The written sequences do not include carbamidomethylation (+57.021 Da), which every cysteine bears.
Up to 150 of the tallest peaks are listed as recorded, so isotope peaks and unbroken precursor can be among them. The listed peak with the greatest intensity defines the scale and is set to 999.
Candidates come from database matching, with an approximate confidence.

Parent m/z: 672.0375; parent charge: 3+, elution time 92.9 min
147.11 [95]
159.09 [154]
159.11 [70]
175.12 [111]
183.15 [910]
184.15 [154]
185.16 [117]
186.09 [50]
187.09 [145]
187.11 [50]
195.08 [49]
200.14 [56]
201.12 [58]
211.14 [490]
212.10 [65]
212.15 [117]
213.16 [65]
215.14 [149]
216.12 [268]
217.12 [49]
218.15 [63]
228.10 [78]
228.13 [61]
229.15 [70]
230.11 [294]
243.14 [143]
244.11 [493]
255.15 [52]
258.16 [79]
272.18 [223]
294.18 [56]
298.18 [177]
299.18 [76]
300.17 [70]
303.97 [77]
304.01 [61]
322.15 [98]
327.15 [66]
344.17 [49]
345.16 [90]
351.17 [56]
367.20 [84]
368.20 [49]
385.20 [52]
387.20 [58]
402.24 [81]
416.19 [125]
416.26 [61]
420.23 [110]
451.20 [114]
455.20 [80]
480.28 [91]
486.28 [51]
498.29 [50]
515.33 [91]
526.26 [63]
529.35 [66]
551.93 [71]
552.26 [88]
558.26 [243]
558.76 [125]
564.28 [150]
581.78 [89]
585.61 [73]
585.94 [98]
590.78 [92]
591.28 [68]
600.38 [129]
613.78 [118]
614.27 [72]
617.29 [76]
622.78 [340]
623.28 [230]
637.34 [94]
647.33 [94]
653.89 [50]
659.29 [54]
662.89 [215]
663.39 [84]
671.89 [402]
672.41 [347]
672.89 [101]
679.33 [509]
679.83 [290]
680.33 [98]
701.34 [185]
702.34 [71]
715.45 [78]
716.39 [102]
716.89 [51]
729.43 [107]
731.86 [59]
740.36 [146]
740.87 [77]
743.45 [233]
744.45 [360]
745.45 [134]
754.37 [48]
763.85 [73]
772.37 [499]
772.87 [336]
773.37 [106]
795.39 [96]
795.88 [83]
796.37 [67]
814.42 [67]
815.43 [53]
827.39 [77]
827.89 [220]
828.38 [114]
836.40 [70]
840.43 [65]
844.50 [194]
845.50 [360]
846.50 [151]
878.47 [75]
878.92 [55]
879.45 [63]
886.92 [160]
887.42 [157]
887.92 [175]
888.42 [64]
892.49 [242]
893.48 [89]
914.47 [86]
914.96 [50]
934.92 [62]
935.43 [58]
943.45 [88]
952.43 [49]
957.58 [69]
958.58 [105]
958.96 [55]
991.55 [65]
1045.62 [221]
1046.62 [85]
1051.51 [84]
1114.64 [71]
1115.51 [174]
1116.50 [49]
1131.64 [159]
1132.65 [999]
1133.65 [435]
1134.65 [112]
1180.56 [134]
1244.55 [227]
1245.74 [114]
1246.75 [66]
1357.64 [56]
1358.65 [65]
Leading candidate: LVATPTPGASQVYEALLQR, probable
Modifications: none
Precursor error: +0.6 ppm
Intensity explained: 6%
Protein match: Xylulose kinase (XYLB, A0ABI0NLG3)
Protein's organism: Bos taurus
Residues whose order the peaks leave open: L1-V2, A3-T6, P7-Q11, L17-Q18
Ions assigned: 175.12: y1+ | 185.16: a2+ | 213.16: b2+ | 416.26: y3+ | 529.35: y4+ | 600.38: y5+ | 716.39: y13++ | 716.89: y13++ isotope | 729.43: y6+ | 892.49: y7+ | 893.48: y7+ isotope | 991.55: y8+
Likely also present: GWTQWIEGDELHLEM(+15.99)R/3 at m/z 672.65, with 244.11: b2+ | 322.15: y2+ | 345.16: b3+ | 451.20: y3+ | 564.28: y4+ | 659.29: b5+ | 701.34: y5+ | 814.42: y6+ | 1115.51: y9+ | 1244.55: y10+ | 1357.64: y11+

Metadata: In terms of species, the sample is from Bos taurus. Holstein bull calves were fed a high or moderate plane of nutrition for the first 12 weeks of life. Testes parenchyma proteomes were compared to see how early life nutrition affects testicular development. Conditions of this sample: material: testes parenchyma. Protein cleavage by trypsin. Fragment spectra were generated by HCD and measured on Q Exactive.